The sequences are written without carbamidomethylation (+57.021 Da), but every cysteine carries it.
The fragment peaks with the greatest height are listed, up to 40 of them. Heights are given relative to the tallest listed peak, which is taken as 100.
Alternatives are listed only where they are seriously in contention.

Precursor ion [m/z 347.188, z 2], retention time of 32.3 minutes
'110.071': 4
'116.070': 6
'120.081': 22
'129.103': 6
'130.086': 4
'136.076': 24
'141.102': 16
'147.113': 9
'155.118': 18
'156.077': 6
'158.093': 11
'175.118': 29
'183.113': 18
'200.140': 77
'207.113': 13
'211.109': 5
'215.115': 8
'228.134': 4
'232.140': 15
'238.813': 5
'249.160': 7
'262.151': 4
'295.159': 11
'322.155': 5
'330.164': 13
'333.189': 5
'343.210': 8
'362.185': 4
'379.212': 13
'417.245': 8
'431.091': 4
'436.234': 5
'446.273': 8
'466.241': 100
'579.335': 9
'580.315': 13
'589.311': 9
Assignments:
imm. F 120.081
y1-NH3 158.093
y1 175.118
a3 200.140
y2-NH3 215.115
b3 228.134
y2 232.140
y3-NH3 362.185
y3 379.212
y4 466.241
Best candidate: GGISFGR - 0.98
PTMs: none
Formula: C30H48N10O9
Matched intensity: 54%
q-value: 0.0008

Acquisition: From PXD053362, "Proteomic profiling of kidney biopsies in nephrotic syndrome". Source species: Homo sapiens. Kidney biopsies from children and adults with idiopathic nephrotic syndrome, classified as minimal change disease or focal segmental glomerulosclerosis across three age groups, were laser-microdissected into glomeruli and tubulointerstitium and analysed by label-free proteomics. The aim was to find proteomic patterns related to histological pattern and age. Conditions of this sample: material: laser-microdissected kidney biopsy tissue (FFPE); clinical group: idiopathic nephrotic syndrome. The digest was prepared with trypsin. Instrument and fragmentation method: Orbitrap Exploris 480, HCD.